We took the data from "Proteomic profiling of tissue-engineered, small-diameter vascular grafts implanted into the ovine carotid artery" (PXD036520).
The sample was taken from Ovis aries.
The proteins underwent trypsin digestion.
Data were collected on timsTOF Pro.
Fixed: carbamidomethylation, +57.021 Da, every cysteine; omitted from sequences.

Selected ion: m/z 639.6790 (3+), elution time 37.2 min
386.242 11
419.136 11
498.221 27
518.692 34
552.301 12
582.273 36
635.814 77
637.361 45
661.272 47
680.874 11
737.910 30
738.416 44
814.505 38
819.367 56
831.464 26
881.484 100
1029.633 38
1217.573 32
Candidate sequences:
1. SAVGELSEDSKNVVELIK | 0.90
Modifications: none | Precursor mass error: +2.6 ppm | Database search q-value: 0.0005 | Observed mass: 1916.015 Da
What each peak is: 637.361 = y11++; 680.874 = y12++; 814.505 = y7; 1029.633 = y9; 1217.573 = b12